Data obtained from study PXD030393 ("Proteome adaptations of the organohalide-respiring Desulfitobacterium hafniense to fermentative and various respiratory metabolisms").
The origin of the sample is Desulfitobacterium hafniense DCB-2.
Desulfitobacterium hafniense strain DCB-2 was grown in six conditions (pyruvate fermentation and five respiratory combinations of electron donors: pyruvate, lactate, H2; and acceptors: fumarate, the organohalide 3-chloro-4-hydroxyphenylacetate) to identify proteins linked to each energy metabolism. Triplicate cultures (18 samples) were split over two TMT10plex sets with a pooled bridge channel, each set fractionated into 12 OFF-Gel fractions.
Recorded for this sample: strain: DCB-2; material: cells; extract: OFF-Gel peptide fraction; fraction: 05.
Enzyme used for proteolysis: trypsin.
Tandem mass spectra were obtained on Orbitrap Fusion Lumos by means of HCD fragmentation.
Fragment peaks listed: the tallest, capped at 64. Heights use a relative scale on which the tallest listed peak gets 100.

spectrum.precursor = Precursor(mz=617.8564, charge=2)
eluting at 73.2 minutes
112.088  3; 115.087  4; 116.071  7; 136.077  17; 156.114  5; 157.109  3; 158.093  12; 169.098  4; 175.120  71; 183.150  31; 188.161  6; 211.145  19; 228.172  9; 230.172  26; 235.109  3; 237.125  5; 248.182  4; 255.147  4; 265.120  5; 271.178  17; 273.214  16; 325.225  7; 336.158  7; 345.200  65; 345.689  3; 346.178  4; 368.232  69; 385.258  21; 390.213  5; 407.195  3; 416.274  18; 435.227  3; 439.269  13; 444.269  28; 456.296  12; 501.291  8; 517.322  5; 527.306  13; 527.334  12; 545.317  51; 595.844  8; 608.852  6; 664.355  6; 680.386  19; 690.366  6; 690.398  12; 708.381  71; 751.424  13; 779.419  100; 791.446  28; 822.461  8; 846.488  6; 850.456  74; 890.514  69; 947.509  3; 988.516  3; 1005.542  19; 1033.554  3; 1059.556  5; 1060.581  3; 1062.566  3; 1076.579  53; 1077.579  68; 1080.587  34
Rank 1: [+229.1629]-DVTYAAPLR 99%
Calculated monoisotopic mass: 1233.6920 Da
Precursor mass error: +5.0 ppm
Intensity explained: 76%
Bond coverage: 8 of 8
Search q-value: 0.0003
Protein match: DNA-directed RNA polymerase subunit beta (rpoB, B8G1V8)
Protein's organism: Desulfitobacterium hafniense
Order not fixed by the main ion series: none
Fragment annotation:
  175.120 y1
  385.258 y3
  456.296 y4
  527.334 y5
  690.398 y6
  791.446 y7
  890.514 y8
  345.200 b1
  444.269 b2
  545.317 b3
  708.381 b4
  779.419 b5
  850.456 b6
  947.509 b7
  157.109 y1-H2O
  158.093 y1-NH3
  271.178 y2-NH3
  368.232 y3-NH3
  439.269 y4-NH3
  527.306 b3-H2O
  690.366 b4-H2O
  416.274 a2
  517.322 a3
  680.386 a4
  751.424 a5
  822.461 a6
  608.852 parent-H2O^2+
  169.098 AP internal
  183.150 PL-CO internal
  211.145 PL internal
  235.109 YA internal
  237.125 TY-CO internal
  265.120 TY internal
  336.158 TYA internal
  407.195 TYAA internal
  435.227 VTYA internal
  112.088 imm. R-NH3
  136.077 imm. Y
  230.172 cleaved tag